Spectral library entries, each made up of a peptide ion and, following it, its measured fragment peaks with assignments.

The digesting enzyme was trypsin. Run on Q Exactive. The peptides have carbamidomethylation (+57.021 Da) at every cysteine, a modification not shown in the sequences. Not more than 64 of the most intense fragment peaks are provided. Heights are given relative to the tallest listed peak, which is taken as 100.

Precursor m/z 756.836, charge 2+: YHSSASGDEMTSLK
105.067	3	?
105.859	3	?
106.520	3	?
107.921	3	?
110.072	22	imm(H)
110.126	3	?
113.747	3	?
118.928	3	?
129.102	4	y1-18
130.087	5	y1-17
136.062	5	?
136.076	3	imm(Y)
138.701	3	?
147.076	3	?
147.113	15	y1
148.568	3	?
156.077	4	?
157.965	3	?
163.938	3	?
166.061	20	?
169.482	3	?
172.305	3	?
191.882	3	?
201.124	4	internal SL
203.922	6	?
203.928	47	?
203.934	7	?
203.939	12	?
203.943	9	?
203.947	6	?
217.848	3	?
225.099	5	internal HS
228.113	6	?
231.344	3	?
240.660	3	?
245.078	3	internal DE
248.070	4	?
273.135	18	a2
273.598	3	?
284.103	25	?
287.009	3	?
301.130	100	b2
304.330	10	?
346.960	3	?
347.229	7	y3
370.151	3	b3-18
388.162	5	b3
426.464	3	?
448.277	7	y4
545.057	5	?
584.017	3	?
585.132	3	?
708.359	5	y6
967.440	5	y9
1093.204	3	?
1118.631	3	?
1125.510	12	y11
1152.411	4	?
1194.526	6	y12-18
1212.542	38	y12
1267.167	3	?
Probability: 99%

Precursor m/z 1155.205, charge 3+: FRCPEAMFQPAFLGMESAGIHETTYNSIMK
260.143	5	y2-18
267.109	10	internal HE
276.135	16	internal FQ
278.154	60	y2
288.171	4	?
304.177	12	b2
308.172	4	internal GIH
316.166	27	internal PAF
318.181	3	internal FLG
391.238	9	y3
407.174	4	internal MFQ
429.249	5	internal PAFL
464.208	5	b3
478.270	12	y4
486.270	4	internal PAFLG
540.281	3	?
584.257	4	b9^2+
592.312	13	y5
612.290	4	y10^2+
690.303	14	b5
732.694	3	?
741.836	3	b12^2+
746.353	5	?
755.377	9	y6
761.340	12	b6
856.423	9	y7
892.381	26	b7
946.425	4	?
957.473	26	y8
1039.451	35	b8
1086.513	27	y9
1139.516	16	a9
1143.509	3	?
1167.509	100	b9
1223.574	46	y10
1307.602	5	a11
1335.598	28	b11
1393.682	19	y12
1394.683	19	y12 M+1
1454.672	4	a12
1464.713	12	y13
1482.662	10	b12
1483.668	19	?
1529.179	4	?
1551.748	17	y14
1552.757	18	y14 M+1
1567.743	4	?
1595.746	9	b13
1596.751	12	b13 M+1
1626.779	4	?
1652.770	5	b14
1680.784	11	y15
1811.818	3	y16
1851.829	4	y17-17
1868.857	21	y17
1912.852	9	b16
1981.941	5	y18
2070.928	3	b18
2072.932	4	?
2241.029	5	b20
2242.029	10	b20 M+1
2297.112	4	y21
2297.524	4	?
2298.083	4	?
Probability: 99%